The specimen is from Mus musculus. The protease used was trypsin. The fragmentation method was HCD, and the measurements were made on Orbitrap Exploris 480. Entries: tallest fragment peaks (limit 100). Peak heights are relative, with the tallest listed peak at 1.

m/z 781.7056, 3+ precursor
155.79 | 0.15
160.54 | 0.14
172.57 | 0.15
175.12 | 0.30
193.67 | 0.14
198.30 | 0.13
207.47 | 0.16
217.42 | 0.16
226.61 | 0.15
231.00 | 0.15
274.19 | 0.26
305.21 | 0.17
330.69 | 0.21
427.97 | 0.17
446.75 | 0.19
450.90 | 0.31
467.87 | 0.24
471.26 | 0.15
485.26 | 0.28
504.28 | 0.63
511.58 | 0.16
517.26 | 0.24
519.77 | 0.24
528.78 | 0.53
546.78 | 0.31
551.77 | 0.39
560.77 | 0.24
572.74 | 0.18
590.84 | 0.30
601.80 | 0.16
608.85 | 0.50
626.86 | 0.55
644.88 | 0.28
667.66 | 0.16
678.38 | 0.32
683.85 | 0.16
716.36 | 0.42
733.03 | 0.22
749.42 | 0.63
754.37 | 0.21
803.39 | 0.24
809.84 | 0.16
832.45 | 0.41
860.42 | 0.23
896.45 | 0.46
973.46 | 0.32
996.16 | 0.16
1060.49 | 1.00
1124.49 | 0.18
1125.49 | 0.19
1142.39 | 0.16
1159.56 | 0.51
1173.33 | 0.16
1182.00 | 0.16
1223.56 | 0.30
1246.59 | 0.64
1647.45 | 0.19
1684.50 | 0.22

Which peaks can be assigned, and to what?
y1 = 175.12 | y2 = 274.19 | intact tag = 305.21 | y4 = 504.28 | b7²⁺ = 517.26 | b8-H2O²⁺ = 551.77 | b8²⁺ = 560.77 | b4 = 678.38 | y6 = 716.36 | b5 = 749.42 | y7 = 803.39 | b6-CH4SO = 832.45 | b6 = 896.45 | y9-CH4SO = 973.46 | y10-CH4SO = 1060.49 | y10 = 1124.49 | y10 13C = 1125.49 | y11-CH4SO = 1159.56 | y11 = 1223.56 | y12-CH4SO = 1246.59

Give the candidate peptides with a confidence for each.
(tmtpro)-AQSSAM(ox)HSVSSM(ox)SPDTEVR
Match probability: 0.99
Next best: -